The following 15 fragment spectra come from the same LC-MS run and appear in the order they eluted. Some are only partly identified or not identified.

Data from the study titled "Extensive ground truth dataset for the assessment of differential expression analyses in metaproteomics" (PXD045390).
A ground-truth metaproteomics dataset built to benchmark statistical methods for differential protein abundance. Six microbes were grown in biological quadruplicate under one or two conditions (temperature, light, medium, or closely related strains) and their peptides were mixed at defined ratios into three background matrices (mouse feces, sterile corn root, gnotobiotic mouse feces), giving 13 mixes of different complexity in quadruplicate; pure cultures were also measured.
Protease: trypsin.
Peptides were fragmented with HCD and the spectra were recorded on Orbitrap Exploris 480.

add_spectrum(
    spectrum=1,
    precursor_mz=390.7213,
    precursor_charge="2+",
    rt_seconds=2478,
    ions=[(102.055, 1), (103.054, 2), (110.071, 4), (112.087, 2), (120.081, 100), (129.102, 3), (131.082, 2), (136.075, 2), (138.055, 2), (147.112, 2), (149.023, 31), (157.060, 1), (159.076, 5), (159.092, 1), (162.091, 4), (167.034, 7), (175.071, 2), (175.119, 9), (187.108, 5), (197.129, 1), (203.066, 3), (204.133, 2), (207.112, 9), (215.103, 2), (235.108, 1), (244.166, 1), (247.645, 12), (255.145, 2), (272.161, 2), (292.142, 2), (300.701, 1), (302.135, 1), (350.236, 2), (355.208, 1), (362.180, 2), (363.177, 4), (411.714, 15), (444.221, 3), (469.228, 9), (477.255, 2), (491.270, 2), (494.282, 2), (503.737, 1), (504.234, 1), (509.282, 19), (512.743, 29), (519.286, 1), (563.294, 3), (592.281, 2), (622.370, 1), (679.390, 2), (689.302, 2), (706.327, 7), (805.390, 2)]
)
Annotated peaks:
110.071,H immonium
129.102,y1-H2O
131.082,a2
147.112,y1
159.076,b2
244.166,a3
255.145,y5++
272.161,b3
355.208,y3
509.282,y5
563.294,b6
622.370,y6
679.390,y7
Proposed peptide: TGLPGHAK [highly likely]

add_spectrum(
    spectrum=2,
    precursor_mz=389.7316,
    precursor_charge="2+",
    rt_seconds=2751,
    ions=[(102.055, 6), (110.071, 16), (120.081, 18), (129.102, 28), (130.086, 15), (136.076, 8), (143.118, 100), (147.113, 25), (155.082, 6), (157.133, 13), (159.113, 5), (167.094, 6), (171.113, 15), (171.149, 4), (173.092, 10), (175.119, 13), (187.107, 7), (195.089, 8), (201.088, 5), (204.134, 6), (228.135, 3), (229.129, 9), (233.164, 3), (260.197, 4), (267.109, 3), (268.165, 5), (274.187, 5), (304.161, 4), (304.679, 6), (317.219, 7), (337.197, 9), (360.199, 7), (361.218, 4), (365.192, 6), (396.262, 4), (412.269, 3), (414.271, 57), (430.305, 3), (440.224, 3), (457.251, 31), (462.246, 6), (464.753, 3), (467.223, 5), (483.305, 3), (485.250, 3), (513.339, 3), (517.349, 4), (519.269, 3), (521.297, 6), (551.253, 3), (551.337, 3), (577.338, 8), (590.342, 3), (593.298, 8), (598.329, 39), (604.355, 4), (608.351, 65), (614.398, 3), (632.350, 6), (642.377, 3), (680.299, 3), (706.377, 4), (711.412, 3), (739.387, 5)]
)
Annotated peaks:
110.071,H immonium
129.102,y1-H2O
130.086,y1-NH3
143.118,a2
147.113,y1
155.082,internal PG
167.094,internal GH-CO
171.113,b2
195.089,internal GH
228.135,b3
260.197,y2
268.165,internal PGI
304.679,y6++
317.219,y3
337.197,a4
361.218,y7++
365.192,b4
396.262,y4-H2O
414.271,y4
462.246,b5
519.269,b6
604.355,a7
608.351,y6
632.350,b7
Proposed peptide: GIGHPGIK [almost certain]

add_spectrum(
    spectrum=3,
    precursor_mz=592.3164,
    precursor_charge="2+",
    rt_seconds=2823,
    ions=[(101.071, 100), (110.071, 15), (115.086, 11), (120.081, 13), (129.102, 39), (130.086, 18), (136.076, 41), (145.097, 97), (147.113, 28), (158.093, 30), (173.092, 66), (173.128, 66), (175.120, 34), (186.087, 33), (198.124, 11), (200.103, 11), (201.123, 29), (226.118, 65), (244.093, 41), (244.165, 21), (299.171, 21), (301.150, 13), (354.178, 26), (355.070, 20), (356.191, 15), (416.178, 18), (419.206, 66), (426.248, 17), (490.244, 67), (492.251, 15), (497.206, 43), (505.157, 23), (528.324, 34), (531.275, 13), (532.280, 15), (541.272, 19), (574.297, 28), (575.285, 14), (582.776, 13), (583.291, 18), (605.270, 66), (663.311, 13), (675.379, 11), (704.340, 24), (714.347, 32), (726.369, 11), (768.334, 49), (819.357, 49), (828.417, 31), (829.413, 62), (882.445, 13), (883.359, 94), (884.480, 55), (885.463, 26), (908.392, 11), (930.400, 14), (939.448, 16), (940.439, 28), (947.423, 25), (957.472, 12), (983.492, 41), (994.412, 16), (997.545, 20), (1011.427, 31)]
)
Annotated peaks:
110.071,H immonium
158.093,a2
175.120,y1
186.087,b2
299.171,b3
356.191,b4
583.291,prec-NH3++
714.347,y6
997.545,y9
Proposed peptide: NALGITDSHVR at M+1 [about even]

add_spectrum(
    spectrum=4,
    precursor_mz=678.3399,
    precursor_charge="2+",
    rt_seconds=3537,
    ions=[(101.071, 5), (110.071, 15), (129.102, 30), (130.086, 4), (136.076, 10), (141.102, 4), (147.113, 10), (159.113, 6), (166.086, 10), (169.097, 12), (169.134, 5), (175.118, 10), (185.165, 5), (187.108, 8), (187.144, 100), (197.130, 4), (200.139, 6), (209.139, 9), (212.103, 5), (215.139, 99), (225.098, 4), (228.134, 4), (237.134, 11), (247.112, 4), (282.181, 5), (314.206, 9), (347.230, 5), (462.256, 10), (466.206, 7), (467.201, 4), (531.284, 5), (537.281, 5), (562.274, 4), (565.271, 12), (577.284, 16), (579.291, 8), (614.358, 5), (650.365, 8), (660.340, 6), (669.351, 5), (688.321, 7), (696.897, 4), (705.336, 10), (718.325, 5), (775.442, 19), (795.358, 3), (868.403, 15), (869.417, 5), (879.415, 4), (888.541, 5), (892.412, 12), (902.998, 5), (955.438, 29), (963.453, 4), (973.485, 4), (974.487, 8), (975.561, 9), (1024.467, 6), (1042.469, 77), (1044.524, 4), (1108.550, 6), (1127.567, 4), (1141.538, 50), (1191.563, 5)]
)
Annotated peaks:
101.071,Q immonium
129.102,y1-H2O
130.086,y1-NH3
136.076,Y immonium
147.113,y1
159.113,internal VS-CO
169.097,internal VS-H2O
187.108,internal VS
187.144,a2
197.130,b2-H2O
215.139,b2
314.206,b3
347.230,y3
462.256,y4
577.284,y5
688.321,y6-NH3
705.336,y6
868.403,y7
955.438,y8
1024.467,y9-H2O
1042.469,y9
1141.538,y10
1191.563,b11-H2O
Proposed peptide: TLVSSYQN[Deamidated]DTVK [almost certain]

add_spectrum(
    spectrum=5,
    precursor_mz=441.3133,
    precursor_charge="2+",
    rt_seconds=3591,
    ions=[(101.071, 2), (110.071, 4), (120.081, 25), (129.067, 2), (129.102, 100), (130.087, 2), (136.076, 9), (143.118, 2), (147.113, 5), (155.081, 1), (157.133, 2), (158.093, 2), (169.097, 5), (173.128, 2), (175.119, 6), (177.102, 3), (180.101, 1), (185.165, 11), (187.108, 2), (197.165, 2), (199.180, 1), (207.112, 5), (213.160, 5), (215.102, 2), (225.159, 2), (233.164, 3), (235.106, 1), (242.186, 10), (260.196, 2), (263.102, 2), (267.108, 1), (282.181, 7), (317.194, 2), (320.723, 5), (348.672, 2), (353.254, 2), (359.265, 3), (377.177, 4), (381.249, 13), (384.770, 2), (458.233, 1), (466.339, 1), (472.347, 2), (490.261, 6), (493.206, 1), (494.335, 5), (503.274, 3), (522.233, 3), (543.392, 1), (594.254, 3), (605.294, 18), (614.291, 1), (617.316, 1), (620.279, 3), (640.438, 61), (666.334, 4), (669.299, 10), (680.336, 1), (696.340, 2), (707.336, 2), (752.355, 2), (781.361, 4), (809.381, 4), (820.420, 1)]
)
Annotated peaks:
129.102,y1-H2O
130.087,y1-NH3
147.113,y1
225.159,b2-NH3
242.186,b2
260.196,y2
282.181,internal PAI
320.723,y6++
359.265,y3
381.249,internal PAIV
384.770,y7++
472.347,y4
494.335,internal PAIVI
543.392,y5
640.438,y6
Proposed peptide: LKPAIVIK [almost certain]

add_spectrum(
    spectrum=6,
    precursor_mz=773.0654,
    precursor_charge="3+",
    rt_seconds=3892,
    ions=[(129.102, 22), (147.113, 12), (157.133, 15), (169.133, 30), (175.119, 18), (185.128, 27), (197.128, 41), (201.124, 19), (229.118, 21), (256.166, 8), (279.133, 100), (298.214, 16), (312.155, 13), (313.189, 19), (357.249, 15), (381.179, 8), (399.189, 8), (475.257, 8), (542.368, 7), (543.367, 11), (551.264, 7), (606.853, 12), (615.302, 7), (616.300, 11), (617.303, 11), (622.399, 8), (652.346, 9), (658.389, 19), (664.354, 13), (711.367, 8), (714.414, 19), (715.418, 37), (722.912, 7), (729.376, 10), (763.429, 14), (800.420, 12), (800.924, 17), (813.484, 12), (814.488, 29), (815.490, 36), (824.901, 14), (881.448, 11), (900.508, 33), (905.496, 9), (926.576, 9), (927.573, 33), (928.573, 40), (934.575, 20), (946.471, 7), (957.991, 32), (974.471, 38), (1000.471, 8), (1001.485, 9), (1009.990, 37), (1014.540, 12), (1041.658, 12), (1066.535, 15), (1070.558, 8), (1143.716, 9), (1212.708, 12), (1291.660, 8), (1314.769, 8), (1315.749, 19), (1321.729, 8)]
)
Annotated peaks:
157.133,a2
175.119,y1
185.128,b2
298.214,b3
652.346,y12++
824.901,y15++
881.448,y16++
974.471,y18++
1001.485,y19-NH3++
1009.990,y19++
1066.535,y20++
Proposed peptide: LAIAGELTEDSRKEQSGAGLDR at M+1 [highly likely]

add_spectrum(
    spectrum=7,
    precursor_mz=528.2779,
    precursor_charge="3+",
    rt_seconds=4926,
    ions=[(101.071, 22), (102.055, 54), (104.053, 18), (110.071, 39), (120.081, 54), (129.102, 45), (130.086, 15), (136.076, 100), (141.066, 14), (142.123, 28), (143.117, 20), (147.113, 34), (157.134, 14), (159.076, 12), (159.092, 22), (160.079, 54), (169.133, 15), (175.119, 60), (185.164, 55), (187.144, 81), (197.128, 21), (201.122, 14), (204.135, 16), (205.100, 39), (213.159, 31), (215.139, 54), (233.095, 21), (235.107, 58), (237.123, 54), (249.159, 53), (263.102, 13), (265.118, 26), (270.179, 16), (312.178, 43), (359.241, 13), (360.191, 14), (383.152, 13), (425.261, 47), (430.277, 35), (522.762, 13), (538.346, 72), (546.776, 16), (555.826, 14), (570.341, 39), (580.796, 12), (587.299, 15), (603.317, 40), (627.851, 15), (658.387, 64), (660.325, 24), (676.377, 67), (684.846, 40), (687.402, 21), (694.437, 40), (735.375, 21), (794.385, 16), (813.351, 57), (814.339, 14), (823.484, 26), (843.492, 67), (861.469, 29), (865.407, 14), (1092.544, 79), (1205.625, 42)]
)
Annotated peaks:
102.055,E immonium
110.071,H immonium
136.076,Y immonium
175.119,y1
187.144,a2
197.128,b2-H2O
215.139,b2
270.179,internal GVL
312.178,y2
360.191,b3-H2O
425.261,y3
538.346,y4
546.776,y10++
603.317,y11++
684.846,y12++
694.437,y6
735.375,y13++
823.484,y7
1092.544,y10
1205.625,y11
Proposed peptide: ITYID[Dehydrated]GDEGVLLHR [about even]; else ITYIDGD[Dehydrated]EGVLLHR [about even]
The fragments leave the site open.

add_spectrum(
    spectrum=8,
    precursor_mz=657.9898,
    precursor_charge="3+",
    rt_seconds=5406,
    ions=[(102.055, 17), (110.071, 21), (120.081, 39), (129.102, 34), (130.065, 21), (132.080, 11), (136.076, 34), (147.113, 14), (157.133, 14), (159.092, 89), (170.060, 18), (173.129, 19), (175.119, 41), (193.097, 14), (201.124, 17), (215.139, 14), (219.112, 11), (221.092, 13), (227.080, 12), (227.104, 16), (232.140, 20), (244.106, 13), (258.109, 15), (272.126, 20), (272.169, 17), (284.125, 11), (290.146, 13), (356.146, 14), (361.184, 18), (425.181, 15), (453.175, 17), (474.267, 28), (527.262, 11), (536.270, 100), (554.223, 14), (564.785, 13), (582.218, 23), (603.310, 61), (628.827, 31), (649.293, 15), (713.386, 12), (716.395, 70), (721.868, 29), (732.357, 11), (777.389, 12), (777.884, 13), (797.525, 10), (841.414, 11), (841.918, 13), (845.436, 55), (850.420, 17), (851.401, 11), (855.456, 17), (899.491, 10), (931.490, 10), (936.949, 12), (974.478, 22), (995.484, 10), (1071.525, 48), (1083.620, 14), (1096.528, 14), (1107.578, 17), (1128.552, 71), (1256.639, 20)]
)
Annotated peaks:
102.055,E immonium
159.092,W immonium
175.119,y1
272.126,b3
474.267,y4
603.310,y5
628.827,y11++
721.868,y12++
732.357,y6
777.389,y13-NH3++
777.884,y13-NH3++ iso1
841.414,y14-H2O++
841.918,y14-H2O++ iso1
850.420,y14++
931.490,y8
1256.639,y11
Proposed peptide: DGVEQWPDLAKEEVAER at M+1 [almost certain]

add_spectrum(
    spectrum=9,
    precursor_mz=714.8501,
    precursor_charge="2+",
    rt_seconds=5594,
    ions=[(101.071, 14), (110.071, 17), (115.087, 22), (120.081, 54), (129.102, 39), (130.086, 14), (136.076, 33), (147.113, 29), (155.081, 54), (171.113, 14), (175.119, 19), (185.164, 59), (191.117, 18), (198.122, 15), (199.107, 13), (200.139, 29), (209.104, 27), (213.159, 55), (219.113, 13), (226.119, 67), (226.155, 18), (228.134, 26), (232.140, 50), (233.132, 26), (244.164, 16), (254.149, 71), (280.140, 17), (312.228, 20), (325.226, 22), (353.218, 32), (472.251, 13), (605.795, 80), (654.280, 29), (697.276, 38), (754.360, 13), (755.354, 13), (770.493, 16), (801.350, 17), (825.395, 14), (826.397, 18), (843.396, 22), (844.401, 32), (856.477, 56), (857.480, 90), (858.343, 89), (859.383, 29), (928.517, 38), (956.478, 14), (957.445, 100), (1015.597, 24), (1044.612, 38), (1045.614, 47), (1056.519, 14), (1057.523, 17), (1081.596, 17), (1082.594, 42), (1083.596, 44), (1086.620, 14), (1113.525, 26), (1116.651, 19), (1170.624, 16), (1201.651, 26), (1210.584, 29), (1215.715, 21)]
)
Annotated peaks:
120.081,F immonium
136.076,Y immonium
175.119,y1
191.117,a2
219.113,b2
226.119,internal APG
232.140,y2
254.149,internal PGV
353.218,internal PGVV
472.251,b5
605.795,y12++
654.280,y6
801.350,y7
957.445,y9
1056.519,y10
1057.523,y10 iso1
1113.525,y11
1210.584,y12
Proposed peptide: FAPGVVGFSGYN[Deamidated]GR [almost certain]

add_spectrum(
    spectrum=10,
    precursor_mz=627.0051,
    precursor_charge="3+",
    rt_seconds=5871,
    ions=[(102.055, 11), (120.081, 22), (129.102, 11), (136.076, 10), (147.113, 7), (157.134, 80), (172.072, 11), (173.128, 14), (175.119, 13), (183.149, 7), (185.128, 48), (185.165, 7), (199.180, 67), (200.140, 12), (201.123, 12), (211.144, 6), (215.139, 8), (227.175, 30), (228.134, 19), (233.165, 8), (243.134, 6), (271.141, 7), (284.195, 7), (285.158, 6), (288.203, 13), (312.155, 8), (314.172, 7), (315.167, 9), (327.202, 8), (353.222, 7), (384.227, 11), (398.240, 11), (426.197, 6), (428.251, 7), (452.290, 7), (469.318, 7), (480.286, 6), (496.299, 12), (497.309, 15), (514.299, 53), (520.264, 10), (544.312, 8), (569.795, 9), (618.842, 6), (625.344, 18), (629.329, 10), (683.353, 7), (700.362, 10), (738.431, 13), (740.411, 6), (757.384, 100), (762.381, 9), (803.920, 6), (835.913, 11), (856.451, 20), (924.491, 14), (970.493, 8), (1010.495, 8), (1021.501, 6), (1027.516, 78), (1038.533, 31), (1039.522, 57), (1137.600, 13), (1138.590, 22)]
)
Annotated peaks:
102.055,E immonium
157.134,a2
175.119,y1
185.128,b2
288.203,y2
314.172,b3
315.167,internal SLN
327.202,internal NLV
428.251,internal SLNL
496.299,y4
520.264,y9++
569.795,y10++
625.344,y5
683.353,y12++
738.431,y6
924.491,y8
1021.501,y9-H2O
1039.522,y9
1138.590,y10
Proposed peptide: ALESLNLVN[Deamidated]GEIEAHIR [almost certain]

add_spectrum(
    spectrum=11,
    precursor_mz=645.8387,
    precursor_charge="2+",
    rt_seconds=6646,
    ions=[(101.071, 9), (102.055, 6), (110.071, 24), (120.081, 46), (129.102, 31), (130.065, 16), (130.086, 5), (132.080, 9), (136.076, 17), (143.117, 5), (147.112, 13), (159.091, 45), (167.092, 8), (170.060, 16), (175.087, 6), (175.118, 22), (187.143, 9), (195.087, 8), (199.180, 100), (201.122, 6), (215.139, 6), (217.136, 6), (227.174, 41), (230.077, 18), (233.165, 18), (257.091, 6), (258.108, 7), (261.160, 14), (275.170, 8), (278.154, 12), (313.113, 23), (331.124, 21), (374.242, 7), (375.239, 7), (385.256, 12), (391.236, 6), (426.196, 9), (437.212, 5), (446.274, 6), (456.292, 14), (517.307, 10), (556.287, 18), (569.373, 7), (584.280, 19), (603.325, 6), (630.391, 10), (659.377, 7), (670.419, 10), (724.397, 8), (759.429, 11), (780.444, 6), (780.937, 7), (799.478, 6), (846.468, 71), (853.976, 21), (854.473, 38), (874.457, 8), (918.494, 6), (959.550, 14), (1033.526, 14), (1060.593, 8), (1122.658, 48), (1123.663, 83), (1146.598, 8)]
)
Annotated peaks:
102.055,E immonium
175.118,y1
230.077,b2
313.113,b3-H2O
331.124,b3
375.239,y3
426.196,b4-H2O
446.274,y4
517.307,y5
630.391,y6
759.429,y7
846.468,y8
959.550,y9
1060.593,y10
Proposed peptide: DNTISELAASIR at M+1 [almost certain]

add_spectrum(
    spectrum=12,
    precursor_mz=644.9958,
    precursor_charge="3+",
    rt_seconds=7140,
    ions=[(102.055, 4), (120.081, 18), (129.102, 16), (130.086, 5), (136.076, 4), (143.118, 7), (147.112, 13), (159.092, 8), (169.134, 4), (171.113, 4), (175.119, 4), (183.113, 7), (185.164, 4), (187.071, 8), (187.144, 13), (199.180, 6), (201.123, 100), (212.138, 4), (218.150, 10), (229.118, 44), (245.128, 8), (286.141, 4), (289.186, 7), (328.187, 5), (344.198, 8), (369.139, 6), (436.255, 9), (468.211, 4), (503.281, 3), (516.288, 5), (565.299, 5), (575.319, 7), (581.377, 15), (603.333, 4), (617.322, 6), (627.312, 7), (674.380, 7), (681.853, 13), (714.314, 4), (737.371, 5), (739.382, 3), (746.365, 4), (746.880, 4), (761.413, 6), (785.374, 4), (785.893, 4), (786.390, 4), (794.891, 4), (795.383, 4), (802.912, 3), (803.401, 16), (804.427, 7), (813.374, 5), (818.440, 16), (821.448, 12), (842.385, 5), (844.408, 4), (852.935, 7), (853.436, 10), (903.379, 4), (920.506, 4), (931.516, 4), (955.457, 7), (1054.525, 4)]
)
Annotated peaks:
102.055,E immonium
120.081,F immonium
129.102,y1-H2O
130.086,y1-NH3
143.118,internal LG-CO
147.112,y1
171.113,internal LG
201.123,a2
218.150,y2
229.118,b2
289.186,y3
328.187,b3
436.255,y4
565.299,y5
737.371,y14-H2O++
746.365,y14++
761.413,y7
794.891,y15-NH3++
803.401,y15++
818.440,y8
844.408,y16-NH3++
852.935,y16++
853.436,y16++ iso1
903.379,b8
931.516,y9
Proposed peptide: DLVNEPPNVLGPVEFAAK plus an aluminium ion in place of three protons (+23.958 Da), site not determined [highly likely]

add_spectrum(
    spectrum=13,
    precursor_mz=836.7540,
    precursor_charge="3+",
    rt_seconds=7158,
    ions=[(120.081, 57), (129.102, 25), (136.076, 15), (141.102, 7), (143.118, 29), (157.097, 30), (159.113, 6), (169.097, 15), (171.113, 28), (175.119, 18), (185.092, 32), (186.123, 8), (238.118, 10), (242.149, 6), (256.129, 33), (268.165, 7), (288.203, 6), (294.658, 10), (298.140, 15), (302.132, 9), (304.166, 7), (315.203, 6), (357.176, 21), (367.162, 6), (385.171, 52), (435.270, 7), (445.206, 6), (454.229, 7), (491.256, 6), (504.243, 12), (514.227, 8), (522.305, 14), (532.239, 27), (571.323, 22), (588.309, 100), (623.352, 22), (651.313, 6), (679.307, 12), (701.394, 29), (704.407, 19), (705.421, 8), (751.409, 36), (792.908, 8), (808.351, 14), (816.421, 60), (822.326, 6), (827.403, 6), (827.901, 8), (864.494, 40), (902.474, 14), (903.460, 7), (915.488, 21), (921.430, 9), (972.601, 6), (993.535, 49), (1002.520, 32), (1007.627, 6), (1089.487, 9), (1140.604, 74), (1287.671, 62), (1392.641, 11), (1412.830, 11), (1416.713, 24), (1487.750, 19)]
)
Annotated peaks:
120.081,F immonium
129.102,a2
157.097,b2
175.119,y1
268.165,internal PAV
294.658,y5++
302.132,internal SVD
304.166,b3
491.256,y4
571.323,b6
588.309,y5
701.394,y6
816.421,y7
915.488,y8
1002.520,y9
1392.641,b13
Proposed peptide: GVFPAVTTQFNDDLSVDLPSTQR at M+1 [almost certain]

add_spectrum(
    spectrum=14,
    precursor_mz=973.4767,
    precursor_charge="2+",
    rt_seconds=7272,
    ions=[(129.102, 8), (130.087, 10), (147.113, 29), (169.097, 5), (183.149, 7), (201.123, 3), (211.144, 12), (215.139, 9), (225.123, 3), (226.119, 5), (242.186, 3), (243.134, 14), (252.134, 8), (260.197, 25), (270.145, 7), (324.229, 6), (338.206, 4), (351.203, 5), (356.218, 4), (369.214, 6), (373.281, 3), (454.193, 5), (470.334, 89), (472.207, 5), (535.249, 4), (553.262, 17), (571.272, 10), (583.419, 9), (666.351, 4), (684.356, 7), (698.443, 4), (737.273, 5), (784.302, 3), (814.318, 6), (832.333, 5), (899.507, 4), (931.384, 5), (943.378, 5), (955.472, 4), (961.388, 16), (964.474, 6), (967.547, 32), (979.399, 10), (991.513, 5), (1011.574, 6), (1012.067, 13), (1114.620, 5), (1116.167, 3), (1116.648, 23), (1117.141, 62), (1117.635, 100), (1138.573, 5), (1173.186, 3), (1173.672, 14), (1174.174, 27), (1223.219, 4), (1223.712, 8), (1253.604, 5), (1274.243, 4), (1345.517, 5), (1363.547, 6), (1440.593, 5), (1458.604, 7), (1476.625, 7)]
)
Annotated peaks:
129.102,y1-H2O
130.087,y1-NH3
147.113,y1
183.149,internal IP-CO
201.123,internal LS
211.144,internal IP
215.139,a2
225.123,b2-H2O
242.186,y2-H2O
243.134,b2
260.197,y2
324.229,internal IPI
338.206,b3-H2O
356.218,b3
373.281,y3
470.334,y4
583.419,y5
698.443,y6
814.318,b7-H2O
832.333,b7
961.388,b8-H2O
964.474,prec-H2O++
967.547,y9
979.399,b8
1114.620,y10
1253.604,y11
1345.517,b12-H2O
1458.604,b13-H2O
1476.625,b13
Proposed peptide: ELLSSYDFPGDDIPIIK with an aluminium ion in place of three protons (+23.958 Da); the site is not settled [highly likely]

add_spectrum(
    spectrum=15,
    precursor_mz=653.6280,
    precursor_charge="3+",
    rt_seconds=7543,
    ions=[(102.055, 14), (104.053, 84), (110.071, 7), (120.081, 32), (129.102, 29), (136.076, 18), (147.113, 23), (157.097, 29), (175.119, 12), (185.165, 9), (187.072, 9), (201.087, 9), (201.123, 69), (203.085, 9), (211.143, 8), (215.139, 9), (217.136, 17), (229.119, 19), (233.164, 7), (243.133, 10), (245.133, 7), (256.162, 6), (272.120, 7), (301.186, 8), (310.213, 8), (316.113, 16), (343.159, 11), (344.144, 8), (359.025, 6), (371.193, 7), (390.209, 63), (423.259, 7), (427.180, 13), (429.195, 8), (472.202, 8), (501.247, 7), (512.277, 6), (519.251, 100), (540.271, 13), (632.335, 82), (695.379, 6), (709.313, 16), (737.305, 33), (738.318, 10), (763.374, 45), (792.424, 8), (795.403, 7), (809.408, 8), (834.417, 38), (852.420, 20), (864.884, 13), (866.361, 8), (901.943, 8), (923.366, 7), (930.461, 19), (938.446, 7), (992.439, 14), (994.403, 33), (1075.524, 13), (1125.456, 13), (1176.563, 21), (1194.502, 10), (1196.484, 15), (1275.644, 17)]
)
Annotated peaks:
102.055,E immonium
104.053,M immonium
175.119,y1
187.072,internal EG
201.123,a2
203.085,internal AM
215.139,internal IE-CO
217.136,internal MI-CO
229.119,b2
243.133,internal IE
245.133,internal MI
343.159,b3
371.193,internal IEGA
390.209,y4
501.247,y5-H2O
519.251,y5
632.335,y6
709.313,a7
737.305,b7
763.374,y7
834.417,y8
923.366,b9
994.403,b10
1125.456,b11
1196.484,b12
Proposed peptide: DLNAADIEGAMAMIEGSAR and an aluminium ion in place of three protons (+23.958 Da), position not fixed by the fragments [highly likely]